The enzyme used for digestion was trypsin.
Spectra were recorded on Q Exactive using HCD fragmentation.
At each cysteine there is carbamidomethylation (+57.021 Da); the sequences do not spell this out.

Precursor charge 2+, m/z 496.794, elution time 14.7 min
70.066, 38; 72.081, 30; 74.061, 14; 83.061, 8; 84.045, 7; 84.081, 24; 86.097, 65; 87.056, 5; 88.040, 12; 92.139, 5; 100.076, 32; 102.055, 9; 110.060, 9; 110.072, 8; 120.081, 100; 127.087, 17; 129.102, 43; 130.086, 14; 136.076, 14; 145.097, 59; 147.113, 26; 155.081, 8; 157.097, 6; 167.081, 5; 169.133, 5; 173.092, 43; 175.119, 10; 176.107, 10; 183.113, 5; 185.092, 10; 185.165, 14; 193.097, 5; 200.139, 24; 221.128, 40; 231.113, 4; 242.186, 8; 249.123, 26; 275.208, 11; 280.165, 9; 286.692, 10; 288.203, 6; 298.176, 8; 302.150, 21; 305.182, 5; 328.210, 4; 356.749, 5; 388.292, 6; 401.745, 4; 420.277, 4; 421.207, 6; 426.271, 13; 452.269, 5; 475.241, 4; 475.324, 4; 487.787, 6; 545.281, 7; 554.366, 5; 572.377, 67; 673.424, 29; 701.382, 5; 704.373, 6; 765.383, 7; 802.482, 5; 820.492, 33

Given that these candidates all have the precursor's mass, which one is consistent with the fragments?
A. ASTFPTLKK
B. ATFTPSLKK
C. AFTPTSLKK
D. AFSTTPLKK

Result: B, ATFTPSLKK. Matches among the b and y ions: 3 for A, 10 for B, 5 for C and 3 for D.

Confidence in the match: 0.99
Fragment matches:
70.066	immonium P
74.061	immonium T
84.081	immonium K-NH3
86.097	immonium L/I
120.081	immonium F
129.102	y1-H2O
130.086	y1-NH3
145.097	a2
147.113	y1
155.081	b2-H2O
157.097	internal-PS-CO
167.081	internal-PS-H2O
173.092	b2
185.092	internal-PS
221.128	internal-TF-CO
231.113	internal-TF-H2O
242.186	internal-LK
249.123	internal-TF
275.208	y2
280.165	internal-PSL-H2O
286.692	y5^2+
298.176	internal-PSL
302.150	b3-H2O
328.210	y6-H2O^2+
388.292	y3
401.745	y7-H2O^2+
421.207	b4
426.271	internal-PSLK
452.269	y8-H2O^2+
475.324	y4
487.787	precursor-H2O^2+
554.366	y5-H2O
572.377	y5
673.424	y6
802.482	y7-H2O
820.492	y7